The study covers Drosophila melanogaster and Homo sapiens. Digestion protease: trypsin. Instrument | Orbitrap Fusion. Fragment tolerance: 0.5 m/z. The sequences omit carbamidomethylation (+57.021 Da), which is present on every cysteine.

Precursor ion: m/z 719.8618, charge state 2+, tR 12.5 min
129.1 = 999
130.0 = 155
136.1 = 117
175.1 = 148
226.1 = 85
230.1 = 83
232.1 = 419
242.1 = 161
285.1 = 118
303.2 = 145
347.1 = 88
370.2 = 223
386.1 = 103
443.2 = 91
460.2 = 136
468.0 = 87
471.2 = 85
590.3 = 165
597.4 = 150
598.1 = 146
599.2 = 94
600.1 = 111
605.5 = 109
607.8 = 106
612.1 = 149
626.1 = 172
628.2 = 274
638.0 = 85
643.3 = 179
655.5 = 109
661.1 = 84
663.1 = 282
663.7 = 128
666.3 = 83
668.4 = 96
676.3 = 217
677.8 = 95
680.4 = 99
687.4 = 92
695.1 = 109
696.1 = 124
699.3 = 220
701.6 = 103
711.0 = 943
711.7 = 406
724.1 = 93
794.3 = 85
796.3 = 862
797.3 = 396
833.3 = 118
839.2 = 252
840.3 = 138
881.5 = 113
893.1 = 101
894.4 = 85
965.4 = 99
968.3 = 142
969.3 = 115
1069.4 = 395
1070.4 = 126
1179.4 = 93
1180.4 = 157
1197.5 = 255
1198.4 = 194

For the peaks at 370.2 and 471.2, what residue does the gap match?
Subtraction gives 101.0, which matches the residue mass of threonine (T) (101.0).

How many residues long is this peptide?
12 residues.

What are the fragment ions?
{"y1 +R": 175.1, "y2 +G": 232.1, "y3 +D": 347.1, "y4 +I": 460.2, "y6 +SE": 676.3, "y7 +Y": 839.2, "y8 +E": 968.3, "y9 +T": 1069.4, "y10 +Q": 1197.5, "b2 +IK": 242.1, "b3 +Q": 370.2, "b4 +T": 471.2, "y10-NH3": 1180.4, "b7-NH3": 833.3, "y4-NH3 or a4": 443.2, "p-H2O^2+": 711.0, "p-NH3^2+": 711.7, "immonium Y": 136.1, "y7 M+1": 840.3, "y9 M+1": 1070.4, "y10 M+1": 1198.4}

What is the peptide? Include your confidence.
* IKQTEYSEIDGR (99%)

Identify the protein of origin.
Lamin Dm0 (Lam, P08928, Drosophila melanogaster), residues 244 to 255.

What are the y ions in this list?
y1, y2, y3, y4, y6, y7, y8, y9 and y10.